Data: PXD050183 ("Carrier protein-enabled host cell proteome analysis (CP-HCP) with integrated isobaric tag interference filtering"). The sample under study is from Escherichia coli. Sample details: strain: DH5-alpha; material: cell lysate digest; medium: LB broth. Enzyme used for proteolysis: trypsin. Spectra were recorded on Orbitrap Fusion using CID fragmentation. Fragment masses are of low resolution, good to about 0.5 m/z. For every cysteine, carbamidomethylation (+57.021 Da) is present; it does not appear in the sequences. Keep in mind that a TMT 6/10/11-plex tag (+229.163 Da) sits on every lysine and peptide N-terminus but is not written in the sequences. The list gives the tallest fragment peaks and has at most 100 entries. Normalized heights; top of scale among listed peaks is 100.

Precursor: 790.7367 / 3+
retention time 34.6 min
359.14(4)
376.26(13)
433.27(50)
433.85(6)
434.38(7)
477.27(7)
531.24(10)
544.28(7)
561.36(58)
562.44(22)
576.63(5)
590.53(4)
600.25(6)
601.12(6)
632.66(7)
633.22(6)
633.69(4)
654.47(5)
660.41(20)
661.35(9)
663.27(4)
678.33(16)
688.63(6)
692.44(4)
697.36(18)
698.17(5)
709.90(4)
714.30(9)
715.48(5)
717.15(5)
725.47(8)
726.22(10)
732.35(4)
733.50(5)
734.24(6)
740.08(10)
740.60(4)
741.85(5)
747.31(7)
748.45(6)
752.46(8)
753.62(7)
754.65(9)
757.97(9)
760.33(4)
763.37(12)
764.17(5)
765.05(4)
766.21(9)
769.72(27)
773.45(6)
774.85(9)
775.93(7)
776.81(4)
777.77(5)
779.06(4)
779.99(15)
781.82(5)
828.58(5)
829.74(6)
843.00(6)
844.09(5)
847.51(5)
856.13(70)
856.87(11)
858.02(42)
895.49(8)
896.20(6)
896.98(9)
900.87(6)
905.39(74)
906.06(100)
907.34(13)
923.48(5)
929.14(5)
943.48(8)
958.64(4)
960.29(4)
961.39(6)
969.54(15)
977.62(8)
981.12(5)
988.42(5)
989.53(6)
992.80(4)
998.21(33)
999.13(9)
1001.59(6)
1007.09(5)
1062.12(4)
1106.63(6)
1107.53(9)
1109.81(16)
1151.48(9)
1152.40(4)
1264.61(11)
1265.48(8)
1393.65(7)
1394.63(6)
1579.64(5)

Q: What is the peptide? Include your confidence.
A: EAGINNCYLEGEMVQGK
Probability: 99%

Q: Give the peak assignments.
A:
m/z 376.26: y1
m/z 433.27: y2
m/z 561.36: y3
m/z 660.41: y4
m/z 977.62: y7
m/z 1106.63: y8
m/z 600.25: b4
m/z 714.30: b5
m/z 828.58: b6
m/z 988.42: b7
m/z 1151.48: b8
m/z 1264.61: b9
m/z 1393.65: b10
m/z 726.22: b11++
m/z 1579.64: b12
m/z 856.13: b13++
m/z 905.39: b14++
m/z 969.54: b15++
m/z 998.21: b16++
m/z 544.28: y3-NH3
m/z 773.45: y5-H2O
m/z 697.36: b10++ or b5-NH3
m/z 562.44: y3 13C
m/z 661.35: y4 13C
m/z 715.48: b5 13C
m/z 1152.40: b8 13C
m/z 1265.48: b9 13C
m/z 1394.63: b10 13C

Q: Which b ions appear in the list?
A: b4, b5, b6, b7, b8, b9, b10, b11, b12, b13, b14, b15 and b16.